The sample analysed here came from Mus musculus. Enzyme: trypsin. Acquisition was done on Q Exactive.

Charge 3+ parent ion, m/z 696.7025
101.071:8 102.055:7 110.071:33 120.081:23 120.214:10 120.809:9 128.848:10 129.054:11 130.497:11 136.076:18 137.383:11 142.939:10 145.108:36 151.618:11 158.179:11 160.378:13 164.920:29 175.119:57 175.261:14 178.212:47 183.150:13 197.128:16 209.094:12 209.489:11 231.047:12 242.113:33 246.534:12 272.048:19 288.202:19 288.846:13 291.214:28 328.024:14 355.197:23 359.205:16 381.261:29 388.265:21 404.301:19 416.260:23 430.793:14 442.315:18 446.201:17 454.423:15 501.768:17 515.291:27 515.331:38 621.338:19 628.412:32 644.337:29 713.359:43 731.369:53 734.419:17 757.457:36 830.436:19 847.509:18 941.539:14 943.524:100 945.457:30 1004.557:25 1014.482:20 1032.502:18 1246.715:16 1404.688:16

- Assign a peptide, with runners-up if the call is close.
  [+144.1021]-QLEESVDSLGEELVQLR (confidence 99%)

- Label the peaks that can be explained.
  175.119 y1
288.202 y2
416.260 y3
515.331 y4
628.412 y5
757.457 y6
943.524 y8
515.291 b3
644.337 b4
731.369 b5
830.436 b6
945.457 b7
1032.502 b8
713.359 b5-H2O
1014.482 b8-H2O
101.071 Q immonium
102.055 E immonium
145.108 tag ion

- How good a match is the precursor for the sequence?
  The error is -0.5 ppm, given a calculated m/z of 696.7029.